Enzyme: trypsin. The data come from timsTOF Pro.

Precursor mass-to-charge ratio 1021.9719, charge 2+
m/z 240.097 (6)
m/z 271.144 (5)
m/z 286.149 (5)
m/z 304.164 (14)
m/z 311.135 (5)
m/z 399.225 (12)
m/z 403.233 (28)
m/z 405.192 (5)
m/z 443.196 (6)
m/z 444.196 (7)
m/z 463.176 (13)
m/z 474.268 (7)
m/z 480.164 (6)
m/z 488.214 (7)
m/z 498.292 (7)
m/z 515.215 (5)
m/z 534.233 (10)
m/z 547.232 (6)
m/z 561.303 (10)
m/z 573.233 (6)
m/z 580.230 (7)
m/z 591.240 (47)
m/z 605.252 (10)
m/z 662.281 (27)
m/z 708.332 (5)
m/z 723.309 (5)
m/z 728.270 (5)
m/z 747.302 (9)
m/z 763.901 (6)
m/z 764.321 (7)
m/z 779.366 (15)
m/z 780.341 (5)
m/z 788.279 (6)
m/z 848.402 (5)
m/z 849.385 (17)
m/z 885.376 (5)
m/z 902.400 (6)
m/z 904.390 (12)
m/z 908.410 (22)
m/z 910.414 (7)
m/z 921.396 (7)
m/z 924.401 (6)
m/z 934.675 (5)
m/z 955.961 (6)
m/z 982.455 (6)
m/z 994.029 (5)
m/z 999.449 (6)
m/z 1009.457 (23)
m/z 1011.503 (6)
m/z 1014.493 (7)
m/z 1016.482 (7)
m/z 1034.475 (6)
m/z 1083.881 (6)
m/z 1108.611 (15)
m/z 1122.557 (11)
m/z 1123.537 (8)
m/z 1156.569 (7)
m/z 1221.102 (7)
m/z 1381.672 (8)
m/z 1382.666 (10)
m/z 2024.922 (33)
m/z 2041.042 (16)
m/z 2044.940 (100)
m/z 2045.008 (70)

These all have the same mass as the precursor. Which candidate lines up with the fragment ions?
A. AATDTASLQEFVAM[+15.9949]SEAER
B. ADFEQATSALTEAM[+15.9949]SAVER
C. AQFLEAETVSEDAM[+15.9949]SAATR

Chosen: B (ADFEQATSALTEAM[+15.9949]SAVER). Matched b and y fragment ions: 2 for A, 15 for B and 0 for C.

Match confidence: secure, 99%
Annotated peaks: 286.149: y2-H2O, 304.164: y2, 403.233: y3, 463.176: b4, 474.268: y4, 561.303: y5, 573.233: b5-H2O, 591.240: b5, 662.281: b6, 708.332: y6, 779.366: y7, 908.410: y8, 921.396: b9, 1009.457: y9, 1016.482: b10-H2O, 1034.475: b10, 1122.557: y10, 1381.672: y13, 1382.666: y13 isotope